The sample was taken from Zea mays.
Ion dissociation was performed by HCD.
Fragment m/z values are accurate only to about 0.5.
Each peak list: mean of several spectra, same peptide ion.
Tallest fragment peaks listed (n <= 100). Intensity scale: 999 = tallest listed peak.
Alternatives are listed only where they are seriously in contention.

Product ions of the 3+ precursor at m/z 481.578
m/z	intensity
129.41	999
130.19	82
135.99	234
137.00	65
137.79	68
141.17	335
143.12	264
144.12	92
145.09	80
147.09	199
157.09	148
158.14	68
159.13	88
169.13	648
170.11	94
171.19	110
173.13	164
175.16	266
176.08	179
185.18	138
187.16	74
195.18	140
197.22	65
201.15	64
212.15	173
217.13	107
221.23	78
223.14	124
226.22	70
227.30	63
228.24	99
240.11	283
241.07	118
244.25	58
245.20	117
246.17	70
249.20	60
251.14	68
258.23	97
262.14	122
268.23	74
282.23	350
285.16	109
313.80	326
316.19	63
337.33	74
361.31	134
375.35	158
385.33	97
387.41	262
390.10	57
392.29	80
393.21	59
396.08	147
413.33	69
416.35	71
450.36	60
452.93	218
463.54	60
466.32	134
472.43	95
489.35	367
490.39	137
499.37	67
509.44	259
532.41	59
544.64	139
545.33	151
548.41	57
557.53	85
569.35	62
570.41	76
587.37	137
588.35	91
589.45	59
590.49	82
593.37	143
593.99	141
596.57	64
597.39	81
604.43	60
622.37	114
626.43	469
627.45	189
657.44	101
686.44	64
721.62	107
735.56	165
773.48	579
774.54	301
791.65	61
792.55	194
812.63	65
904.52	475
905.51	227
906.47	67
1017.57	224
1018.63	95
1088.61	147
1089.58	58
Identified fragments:
| m/z | ion |
|---|---|
| 175.16 | y1+ +R |
| 262.14 | y2+ +S |
| 375.35 | y3+ +L |
| 489.35 | y4+ +N |
| 626.43 | y5+ +H |
| 313.80 | y5++ |
| 773.48 | y6+ +F |
| 387.41 | y6++ |
| 904.52 | y7+ +M |
| 452.93 | y7++ |
| 1017.57 | y8+ +L |
| 509.44 | y8++ |
| 1088.61 | y9+ +A |
| 593.37 | y10++ +P |
| 657.44 | y11++ +Q |
| 258.23 | b2+ +EQ |
| 244.25 | y2-H2O+ |
| 245.20 | y2-NH3+ or y4++ |
| 490.39 | y4+ isotope |
| 627.45 | y5+ isotope |
| 774.54 | y6+ isotope |
| 905.51 | y7+ isotope |
| 1018.63 | y8+ isotope |
| 1089.58 | y9+ isotope |
Leading candidate: EQPALMFHNLSR, probability 99%
Calculated mass: 1441.7136 Da
Order not shown by the fragments: none